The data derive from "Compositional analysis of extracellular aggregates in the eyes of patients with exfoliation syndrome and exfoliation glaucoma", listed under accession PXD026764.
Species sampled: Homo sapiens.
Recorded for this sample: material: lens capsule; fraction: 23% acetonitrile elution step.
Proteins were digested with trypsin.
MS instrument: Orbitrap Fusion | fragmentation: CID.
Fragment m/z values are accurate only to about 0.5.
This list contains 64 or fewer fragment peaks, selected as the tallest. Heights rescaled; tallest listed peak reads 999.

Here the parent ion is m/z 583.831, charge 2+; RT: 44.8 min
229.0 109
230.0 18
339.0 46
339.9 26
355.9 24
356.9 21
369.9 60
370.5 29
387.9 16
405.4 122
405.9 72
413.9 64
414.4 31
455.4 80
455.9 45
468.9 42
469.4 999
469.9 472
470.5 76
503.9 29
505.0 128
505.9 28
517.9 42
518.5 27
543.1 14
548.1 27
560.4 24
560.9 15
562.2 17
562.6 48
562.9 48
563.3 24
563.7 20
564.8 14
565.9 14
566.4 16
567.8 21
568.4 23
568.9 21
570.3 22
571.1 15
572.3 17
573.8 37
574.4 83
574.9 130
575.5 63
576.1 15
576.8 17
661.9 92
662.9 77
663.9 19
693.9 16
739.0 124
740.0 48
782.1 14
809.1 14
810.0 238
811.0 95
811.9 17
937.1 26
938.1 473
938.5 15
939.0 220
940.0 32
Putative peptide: [TMT6plex]-FQPHAQPI (90%)
Molecular formula: C52[13C]4H84N13[15N]O13
Backbone bonds with an ion: 4 of 7
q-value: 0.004
Source protein: Papilin (PAPLN, O95428)
Species: Homo sapiens
Observed mass: 1165.647 Da
Peptide ends: one end was not made by the enzyme
Residues whose order the peaks leave open: F1-Q2, P3-H4, P7-I8
Explained peaks: 229.0 = y(2); 405.4 = b(5)(2+); 469.4 = b(6)(2+); 505.0 = b(2); 505.9 = b(2) 13C; 574.4 = parent-H2O(2+); 661.9 = y(6); 739.0 = b(4); 740.0 = b(4) 13C; 810.0 = b(5); 811.0 = b(5) 13C; 938.1 = b(6)